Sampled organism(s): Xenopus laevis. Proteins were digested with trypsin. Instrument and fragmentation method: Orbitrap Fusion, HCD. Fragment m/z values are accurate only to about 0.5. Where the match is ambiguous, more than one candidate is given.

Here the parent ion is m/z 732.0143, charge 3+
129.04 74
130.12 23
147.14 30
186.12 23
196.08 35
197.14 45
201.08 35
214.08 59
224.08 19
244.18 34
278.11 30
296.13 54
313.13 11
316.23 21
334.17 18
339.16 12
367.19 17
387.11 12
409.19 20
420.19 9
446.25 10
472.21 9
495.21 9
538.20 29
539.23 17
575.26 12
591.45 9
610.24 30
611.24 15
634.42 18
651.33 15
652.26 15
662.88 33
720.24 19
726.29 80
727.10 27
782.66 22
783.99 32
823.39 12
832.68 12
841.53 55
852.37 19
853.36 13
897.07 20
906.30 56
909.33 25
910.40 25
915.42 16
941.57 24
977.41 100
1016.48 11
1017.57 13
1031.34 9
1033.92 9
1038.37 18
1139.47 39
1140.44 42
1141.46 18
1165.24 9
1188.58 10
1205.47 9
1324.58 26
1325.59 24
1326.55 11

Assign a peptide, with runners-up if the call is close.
{"QLAAEDLEGKTEEEIEMMK": "very high"}

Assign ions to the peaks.
147.14 -> y1+; 278.11 -> y2+; 409.19 -> y3+; 538.20 -> y4+; 651.33 -> y5+; 909.33 -> y7+; 1038.37 -> y8+; 1139.47 -> y9+; 1324.58 -> y11+; 662.88 -> y11++; 783.99 -> y13++; 841.53 -> y14++; 906.30 -> y15++; 941.57 -> y16++; 977.41 -> y17++; 1033.92 -> y18++; 313.13 -> b3+; 129.04 -> y1-H2O+; 897.07 -> y15-H2O++; 224.08 -> b2-H2O+; 296.13 -> b3-NH3+; 367.19 -> b4-NH3+; 495.21 -> b5-H2O+; 610.24 -> b6-H2O+; 852.37 -> b8-H2O+; 214.08 -> a2+; 634.42 -> y10++ or b12-H2O++; 726.29 -> precursor-H2O+++; 1325.59 -> y11+ iso1

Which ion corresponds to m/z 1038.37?
You are looking at y8+ at m/z 1038.37, which corresponds to the last 8 residues (EEEIEMMK), charge 1+.

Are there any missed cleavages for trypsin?
Cleavage did not occur after K10; the total is 1.